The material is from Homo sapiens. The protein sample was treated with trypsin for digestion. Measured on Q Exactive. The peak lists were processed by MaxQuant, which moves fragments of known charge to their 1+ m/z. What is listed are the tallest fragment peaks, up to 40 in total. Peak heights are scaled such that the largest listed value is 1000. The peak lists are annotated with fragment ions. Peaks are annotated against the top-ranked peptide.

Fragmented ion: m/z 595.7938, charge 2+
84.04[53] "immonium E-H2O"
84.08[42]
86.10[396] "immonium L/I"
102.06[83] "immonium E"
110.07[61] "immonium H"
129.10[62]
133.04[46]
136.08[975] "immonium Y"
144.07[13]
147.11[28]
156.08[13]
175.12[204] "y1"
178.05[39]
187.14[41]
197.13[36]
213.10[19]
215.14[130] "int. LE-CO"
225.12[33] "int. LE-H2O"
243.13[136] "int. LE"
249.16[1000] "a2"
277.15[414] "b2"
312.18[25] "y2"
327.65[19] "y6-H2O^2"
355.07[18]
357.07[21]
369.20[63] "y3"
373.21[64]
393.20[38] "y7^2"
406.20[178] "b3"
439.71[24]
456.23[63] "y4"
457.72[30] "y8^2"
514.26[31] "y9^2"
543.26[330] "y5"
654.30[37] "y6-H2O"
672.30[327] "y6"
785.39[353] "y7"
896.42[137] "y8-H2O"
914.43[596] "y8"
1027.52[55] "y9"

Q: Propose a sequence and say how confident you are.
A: YLELESSGHR (99%)

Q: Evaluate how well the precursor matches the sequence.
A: The deviation from the calculated m/z of 595.7937 is +0.2 ppm.

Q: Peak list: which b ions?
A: b2 and b3.

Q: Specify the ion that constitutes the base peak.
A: The ion observed at m/z 249.16 is a2. It represents the first 2 residues (YL), charge 1+, minus CO.

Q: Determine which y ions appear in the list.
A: y1, y2, y3, y4, y5, y6, y7, y8 and y9.